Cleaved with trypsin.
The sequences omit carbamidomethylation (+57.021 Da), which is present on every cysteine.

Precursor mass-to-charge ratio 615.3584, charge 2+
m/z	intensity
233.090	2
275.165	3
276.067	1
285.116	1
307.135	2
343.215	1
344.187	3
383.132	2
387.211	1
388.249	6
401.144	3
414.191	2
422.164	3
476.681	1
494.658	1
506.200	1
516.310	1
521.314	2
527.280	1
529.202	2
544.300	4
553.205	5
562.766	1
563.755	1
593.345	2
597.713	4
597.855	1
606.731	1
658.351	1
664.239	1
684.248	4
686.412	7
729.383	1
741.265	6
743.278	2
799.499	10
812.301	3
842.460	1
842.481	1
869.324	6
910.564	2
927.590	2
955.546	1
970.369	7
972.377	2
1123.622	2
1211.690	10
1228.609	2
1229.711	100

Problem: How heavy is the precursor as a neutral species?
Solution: The expression (m/z − 1.00728) × 2 evaluates to 1228.702 Da.

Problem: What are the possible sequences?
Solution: STNKINAIIAGK - 99%

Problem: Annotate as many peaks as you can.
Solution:
| m/z | ion |
|---|---|
| 1229.711 | parent |
| 799.499 | y8 |
| 686.412 | y7 |
| 388.249 | y4 |
| 544.300 | b5 |
| 275.165 | y3 |
| 414.191 | b4-17 |
| 910.564 | y9-17 |
| 521.314 | y10^2 |
| 927.590 | y9 |
| 285.116 | b3-18 |
| 729.383 | b7 |
| 842.481 | b8 |
| 527.280 | b5-17 |
| 955.546 | b9 |
| 658.351 | b6 |
| 516.310 | a5 |
Probably mixed in: EMTGAGMMDCK, 2+, precursor 615.73. Ions: y3 422.164, y4 553.205, y5 684.248, y6 741.265, y7 812.301, y8 869.324, y9 970.369